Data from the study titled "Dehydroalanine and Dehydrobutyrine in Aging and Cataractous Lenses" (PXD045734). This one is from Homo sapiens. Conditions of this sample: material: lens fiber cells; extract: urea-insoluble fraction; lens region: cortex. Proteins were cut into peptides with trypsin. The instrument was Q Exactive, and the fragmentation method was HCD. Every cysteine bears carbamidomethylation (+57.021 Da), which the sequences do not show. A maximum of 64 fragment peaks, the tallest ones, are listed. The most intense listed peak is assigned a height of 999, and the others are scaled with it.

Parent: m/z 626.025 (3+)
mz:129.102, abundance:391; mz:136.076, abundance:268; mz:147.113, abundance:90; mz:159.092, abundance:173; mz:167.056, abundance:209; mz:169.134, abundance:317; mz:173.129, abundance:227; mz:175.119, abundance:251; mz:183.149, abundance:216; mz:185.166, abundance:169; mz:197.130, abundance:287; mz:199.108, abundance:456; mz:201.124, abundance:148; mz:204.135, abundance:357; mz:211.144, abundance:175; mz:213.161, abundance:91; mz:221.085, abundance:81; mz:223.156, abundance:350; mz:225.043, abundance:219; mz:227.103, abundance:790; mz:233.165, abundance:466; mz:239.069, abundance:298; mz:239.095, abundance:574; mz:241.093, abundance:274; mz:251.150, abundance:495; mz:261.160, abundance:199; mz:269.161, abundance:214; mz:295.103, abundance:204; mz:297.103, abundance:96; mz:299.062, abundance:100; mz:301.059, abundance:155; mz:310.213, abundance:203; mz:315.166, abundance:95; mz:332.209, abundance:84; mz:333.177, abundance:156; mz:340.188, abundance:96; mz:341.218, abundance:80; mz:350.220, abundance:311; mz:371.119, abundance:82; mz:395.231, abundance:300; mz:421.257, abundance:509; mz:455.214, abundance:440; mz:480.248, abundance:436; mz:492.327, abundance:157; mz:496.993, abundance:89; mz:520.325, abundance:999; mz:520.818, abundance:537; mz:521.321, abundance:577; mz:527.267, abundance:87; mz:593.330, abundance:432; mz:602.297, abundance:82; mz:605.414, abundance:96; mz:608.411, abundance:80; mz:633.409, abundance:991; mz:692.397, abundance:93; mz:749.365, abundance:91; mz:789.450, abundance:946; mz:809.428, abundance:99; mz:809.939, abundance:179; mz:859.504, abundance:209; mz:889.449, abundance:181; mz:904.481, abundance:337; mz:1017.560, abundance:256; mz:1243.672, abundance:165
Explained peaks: 520.325 -> b5 | 633.409 -> b6 | 789.450 -> y7 | 227.103 -> internal PE | 421.257 -> b4 | 251.150 -> b2 | 233.165 -> internal LF-CO | 199.108 -> internal PE-CO | 455.214 -> internal PEID | 480.248 -> y4 | 593.330 -> y5 | 129.102 -> y1-H2O | 204.135 -> y2 | 223.156 -> a2 | 904.481 -> y8 | 169.134 -> internal PV-CO | 350.220 -> b3 | 395.231 -> y7^2 | 197.130 -> internal PV | 1017.560 -> y9 | 183.149 -> internal LP-CO | 859.504 -> b8 | 310.213 -> internal VLP | 261.160 -> internal LF | 211.144 -> internal LP | 185.166 -> internal IV-CO | 1243.672 -> y11 | 492.327 -> a5 | 333.177 -> y3 | 340.188 -> internal LPE | 605.414 -> a6 | 315.166 -> y3-H2O | 692.397 -> y6 | 213.161 -> internal IV | 147.113 -> y1 | 332.209 -> b3-H2O
Proposed peptide: HIVAVLPEIDPVLFQ(deam)GK
Confidence: 99%
Mods: deamidation on Q15 | Formula: C89H142N20O24 | Monoisotopic mass: 1875.0506 Da | Bond coverage: 14 of 16 | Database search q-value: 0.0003 | Protein: N-acetyl-D-glucosamine kinase (NAGK, Q9UJ70) | Position in protein: 245-261 | Protein's organism: Homo sapiens | Observed mass: 1875.053 Da | Order not fixed by the main ion series: H1-I2, P7-E8